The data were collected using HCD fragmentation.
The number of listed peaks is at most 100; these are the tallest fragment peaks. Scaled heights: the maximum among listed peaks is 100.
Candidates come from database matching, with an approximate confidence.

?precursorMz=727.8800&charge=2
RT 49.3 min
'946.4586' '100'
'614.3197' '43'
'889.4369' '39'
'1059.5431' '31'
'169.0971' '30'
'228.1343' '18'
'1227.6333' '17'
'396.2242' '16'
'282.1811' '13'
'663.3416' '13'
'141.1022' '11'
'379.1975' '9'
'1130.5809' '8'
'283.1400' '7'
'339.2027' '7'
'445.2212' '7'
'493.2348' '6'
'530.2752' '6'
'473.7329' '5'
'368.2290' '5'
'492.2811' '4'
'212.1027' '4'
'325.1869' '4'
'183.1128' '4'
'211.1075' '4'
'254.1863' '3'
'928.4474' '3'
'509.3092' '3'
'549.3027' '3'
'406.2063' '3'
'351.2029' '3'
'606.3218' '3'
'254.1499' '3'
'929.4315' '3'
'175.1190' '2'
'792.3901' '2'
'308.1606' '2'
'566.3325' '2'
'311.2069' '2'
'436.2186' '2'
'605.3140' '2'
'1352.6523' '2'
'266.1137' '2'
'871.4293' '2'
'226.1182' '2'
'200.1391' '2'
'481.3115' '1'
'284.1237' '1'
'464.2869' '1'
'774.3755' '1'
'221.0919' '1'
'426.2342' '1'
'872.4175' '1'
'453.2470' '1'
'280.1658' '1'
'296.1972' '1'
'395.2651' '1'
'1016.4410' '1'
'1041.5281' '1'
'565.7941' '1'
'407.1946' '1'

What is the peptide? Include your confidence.
LNPAIGPEGLSGSSR
Certainty: near certain, 99%

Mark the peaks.
m/z 946.46: y10
m/z 614.32: y13²⁺
m/z 889.44: y9
m/z 1059.54: y11
m/z 169.10: internal-PA
m/z 228.13: b2
m/z 1227.63: y13
m/z 396.22: b4
m/z 282.18: internal-PAI
m/z 663.34: y7
m/z 141.10: internal-PA-CO
m/z 379.20: b4-NH3
m/z 1130.58: y12
m/z 283.14: internal-NPA
m/z 339.20: internal-PAIG
m/z 445.22: y9²⁺
m/z 493.23: y5
m/z 530.28: y11²⁺
m/z 473.73: y10²⁺
m/z 368.23: a4
m/z 492.28: b5-NH3
m/z 212.10: internal-NP
m/z 325.19: b3
m/z 211.11: b2-NH3
m/z 928.45: y10-H2O
m/z 509.31: b5
m/z 549.30: b6-NH3
m/z 406.21: y4
m/z 606.32: y6
m/z 929.43: y10-NH3
m/z 175.12: y1
m/z 792.39: y8
m/z 308.16: b3-NH3
m/z 566.33: b6
m/z 436.22: y9-H2O²⁺
m/z 605.31: y13-H2O²⁺
m/z 266.11: internal-GPE-H2O
m/z 871.43: y9-H2O
m/z 200.14: a2
m/z 481.31: a5
m/z 284.12: internal-GPE
m/z 774.38: y8-H2O
m/z 872.42: y9-NH3
m/z 1041.53: y11-H2O
m/z 565.79: y12²⁺